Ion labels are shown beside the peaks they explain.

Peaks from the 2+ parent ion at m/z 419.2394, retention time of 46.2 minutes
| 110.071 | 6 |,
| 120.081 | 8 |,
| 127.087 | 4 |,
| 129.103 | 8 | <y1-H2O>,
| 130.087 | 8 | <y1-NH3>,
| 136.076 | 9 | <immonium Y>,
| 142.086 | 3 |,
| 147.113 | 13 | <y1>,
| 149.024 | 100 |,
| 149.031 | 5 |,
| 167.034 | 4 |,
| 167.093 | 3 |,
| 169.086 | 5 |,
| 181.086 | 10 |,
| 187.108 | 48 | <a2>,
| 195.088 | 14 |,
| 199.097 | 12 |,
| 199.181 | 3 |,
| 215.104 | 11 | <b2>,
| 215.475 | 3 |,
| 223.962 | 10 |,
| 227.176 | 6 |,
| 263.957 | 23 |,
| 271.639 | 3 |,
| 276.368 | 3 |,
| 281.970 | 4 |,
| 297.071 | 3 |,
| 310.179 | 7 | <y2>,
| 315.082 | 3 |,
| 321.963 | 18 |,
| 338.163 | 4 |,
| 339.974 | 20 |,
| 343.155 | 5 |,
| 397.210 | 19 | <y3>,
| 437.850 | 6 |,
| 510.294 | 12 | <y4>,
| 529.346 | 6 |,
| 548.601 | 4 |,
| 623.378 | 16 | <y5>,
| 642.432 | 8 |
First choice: DVIISYK
Match probability: 99%
Theoretical neutral mass: 836.4644 Da; Share of listed intensity explained: 33%; Bond coverage: 5 of 6; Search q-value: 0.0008; Organism: Plasmodium berghei; Measured neutral mass: 836.464 Da

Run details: The biological material was derived from Plasmodium berghei ANKA. The sample: strain: ANKA. Proteins were cut into peptides with trypsin. The mass spectrometer used for acquisition was Orbitrap Fusion Lumos.